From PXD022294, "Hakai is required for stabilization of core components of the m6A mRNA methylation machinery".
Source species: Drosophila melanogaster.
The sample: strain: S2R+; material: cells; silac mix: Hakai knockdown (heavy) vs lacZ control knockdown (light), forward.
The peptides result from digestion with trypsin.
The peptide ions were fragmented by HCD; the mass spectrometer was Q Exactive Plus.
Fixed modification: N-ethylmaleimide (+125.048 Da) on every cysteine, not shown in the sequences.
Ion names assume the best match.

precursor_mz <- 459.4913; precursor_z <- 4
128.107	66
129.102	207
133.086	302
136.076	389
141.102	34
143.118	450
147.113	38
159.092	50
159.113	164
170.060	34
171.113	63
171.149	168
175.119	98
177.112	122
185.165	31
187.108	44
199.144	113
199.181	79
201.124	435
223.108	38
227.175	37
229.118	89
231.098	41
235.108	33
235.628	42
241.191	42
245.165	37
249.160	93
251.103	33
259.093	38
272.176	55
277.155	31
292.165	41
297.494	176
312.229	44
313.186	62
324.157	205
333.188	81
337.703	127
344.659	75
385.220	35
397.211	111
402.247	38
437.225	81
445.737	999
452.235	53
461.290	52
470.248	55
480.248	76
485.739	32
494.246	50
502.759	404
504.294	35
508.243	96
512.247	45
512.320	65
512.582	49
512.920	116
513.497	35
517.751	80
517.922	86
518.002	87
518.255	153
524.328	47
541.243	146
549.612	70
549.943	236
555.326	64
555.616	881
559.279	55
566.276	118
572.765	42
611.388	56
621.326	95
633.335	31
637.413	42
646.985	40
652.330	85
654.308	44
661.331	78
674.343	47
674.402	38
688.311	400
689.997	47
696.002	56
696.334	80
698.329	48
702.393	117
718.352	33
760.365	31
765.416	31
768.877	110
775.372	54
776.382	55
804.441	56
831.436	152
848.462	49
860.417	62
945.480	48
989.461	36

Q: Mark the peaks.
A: 136.076 is Y immonium | 143.118 is a2+ | 171.113 is b2+ | 175.119 is y1+ | 199.181 is internal-LI-CO | 227.175 is internal-LI | 297.494 is y7+++ | 385.220 is internal-IRD | 397.211 is y6++ | 437.225 is y7-NH3++ | 445.737 is y7++ | 494.246 is y8-NH3++ | 502.759 is y8++ | 517.922 is y12+++ | 518.255 is y12+++ 13C | 555.326 is b5+ | 555.616 is y13+++ | 566.276 is y4+ | 674.402 is a6+ | 698.329 is y11++ | 702.393 is b6+ | 776.382 is y12++ | 831.436 is b7+ | 945.480 is b8+

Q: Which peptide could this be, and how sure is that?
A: GLIRDFENPARPMYR (prob. 99%)

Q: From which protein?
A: Protein ROP (Rop, Q07327), residues 97 to 111.

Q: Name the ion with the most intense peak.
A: You are looking at y7++ at m/z 445.737, which corresponds to the last 7 residues (PARPMYR), charge 2+.

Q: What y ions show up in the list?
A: y1, y4, y6, y7, y8, y11, y12 and y13.

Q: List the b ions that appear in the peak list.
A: b2, b5, b6, b7 and b8.